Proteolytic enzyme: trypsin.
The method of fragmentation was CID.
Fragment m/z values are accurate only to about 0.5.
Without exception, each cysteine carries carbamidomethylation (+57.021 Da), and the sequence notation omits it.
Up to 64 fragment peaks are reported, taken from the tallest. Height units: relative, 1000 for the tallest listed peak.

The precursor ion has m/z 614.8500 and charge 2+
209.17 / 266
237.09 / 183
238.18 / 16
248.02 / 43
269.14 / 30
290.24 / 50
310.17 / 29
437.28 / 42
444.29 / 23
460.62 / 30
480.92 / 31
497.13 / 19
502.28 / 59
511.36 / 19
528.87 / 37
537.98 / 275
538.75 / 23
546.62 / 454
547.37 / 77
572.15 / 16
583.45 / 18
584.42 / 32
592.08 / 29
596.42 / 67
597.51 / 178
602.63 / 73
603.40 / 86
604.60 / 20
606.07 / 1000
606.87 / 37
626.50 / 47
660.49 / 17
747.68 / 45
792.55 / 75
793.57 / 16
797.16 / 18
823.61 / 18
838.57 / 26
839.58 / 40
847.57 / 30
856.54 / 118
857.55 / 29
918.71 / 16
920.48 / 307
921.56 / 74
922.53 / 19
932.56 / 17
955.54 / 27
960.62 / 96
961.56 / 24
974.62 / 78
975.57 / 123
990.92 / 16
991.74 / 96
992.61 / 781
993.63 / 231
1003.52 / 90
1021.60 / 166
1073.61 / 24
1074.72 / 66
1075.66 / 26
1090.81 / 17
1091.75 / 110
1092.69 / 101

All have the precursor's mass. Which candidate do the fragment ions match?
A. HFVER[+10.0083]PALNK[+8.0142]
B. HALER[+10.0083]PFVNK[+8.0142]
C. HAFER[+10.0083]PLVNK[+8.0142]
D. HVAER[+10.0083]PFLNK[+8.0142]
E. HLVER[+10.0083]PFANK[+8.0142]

Answer: D
Match counts for b and y ions: 8 for A, 8 for B, 9 for C, 17 for D and 8 for E.

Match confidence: firm, 99%
Fragment ions: 269.14 -> y2, 626.50 -> y5, 792.55 -> y6, 992.61 -> y8, 1091.75 -> y9, 546.62 -> y9++, 237.09 -> b2, 437.28 -> b4, 603.40 -> b5, 847.57 -> b7, 960.62 -> b8, 511.36 -> y4-H2O, 974.62 -> y8-H2O, 975.57 -> y8-NH3, 1073.61 -> y9-H2O, 290.24 -> b3-H2O, 209.17 -> a2, 606.07 -> precursor-H2O++, 604.60 -> b5 iso1, 793.57 -> y6 iso1, 961.56 -> b8 iso1, 993.63 -> y8 iso1